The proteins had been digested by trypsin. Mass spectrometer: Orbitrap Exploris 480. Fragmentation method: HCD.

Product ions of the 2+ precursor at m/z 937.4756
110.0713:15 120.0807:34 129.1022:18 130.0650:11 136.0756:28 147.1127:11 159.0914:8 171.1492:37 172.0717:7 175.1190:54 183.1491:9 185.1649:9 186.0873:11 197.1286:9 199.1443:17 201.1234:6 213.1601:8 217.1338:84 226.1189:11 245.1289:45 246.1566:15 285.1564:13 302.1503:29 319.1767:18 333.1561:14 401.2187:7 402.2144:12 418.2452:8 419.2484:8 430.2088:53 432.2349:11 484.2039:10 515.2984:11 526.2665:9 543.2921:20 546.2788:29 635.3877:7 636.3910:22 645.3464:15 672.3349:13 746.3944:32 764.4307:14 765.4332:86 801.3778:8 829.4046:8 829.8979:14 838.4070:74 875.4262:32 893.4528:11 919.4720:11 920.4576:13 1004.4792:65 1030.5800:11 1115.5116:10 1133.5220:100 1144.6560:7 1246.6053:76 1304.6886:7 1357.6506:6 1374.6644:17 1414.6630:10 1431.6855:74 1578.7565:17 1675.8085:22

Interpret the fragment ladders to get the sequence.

Charge 2+ and m/z 937.4756 put the neutral mass of the precursor at 1872.937 Da.

We read the y series from the C-terminus, starting from water plus a proton (19.018):
y1 175.1190: +156.1012 = R
y2 246.1566: +71.0376 = A
y3 432.2349: +186.0783 = W
y4 546.2788: +114.0439 = N
y5 645.3464: +99.0676 = V
y6 746.3944: +101.0480 = T
y8 1004.4792: +258.0848 = maybe E + E
y9 1133.5220: +129.0428 = E
y10 1246.6053: +113.0833 = L/I
y11 1374.6644: +128.0591 = Q
y12 1431.6855: +57.0211 = G
y13 1578.7565: +147.0710 = F
y14 1675.8085: +97.0520 = P
Remainder from the last y ion to MH+: 198.14 = maybe V + V

From these steps alone: [198.14]PFGQLE[258.0848]TVNWAR. Any L could be I.

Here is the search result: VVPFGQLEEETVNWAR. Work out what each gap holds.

The gap of 198.14 is VV, calculated 198.137.
The gap of 258.0848 is EE, calculated 258.085.
Its calculated mass is 1872.937 Da, and the precursor gives 1872.937.

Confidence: 0.99
Peak identities: 175.12 y1 | 246.16 y2 | 432.23 y3 | 546.28 y4 | 645.35 y5 | 746.39 y6 | 1004.48 y8 | 1133.52 y9 | 1246.61 y10 | 1374.66 y11 | 1431.69 y12 | 1578.76 y13 | 1675.81 y14 | 838.41 y14(2+) | 199.14 b2 | 1115.51 y9-H2O | 1414.66 y12-NH3 | 829.40 y14-H2O(2+) | 829.90 y14-NH3(2+) | 171.15 a2 | 186.09 int GQ | 197.13 int VP | 201.12 int TV | 217.13 int PF-CO | 245.13 int PF | 302.15 int PFG | 333.16 int FGQ | 401.22 int VPFG | 430.21 int PFGQ | 543.29 int PFGQL | 672.33 int PFGQLE | 120.08 imm. F | 159.09 imm. W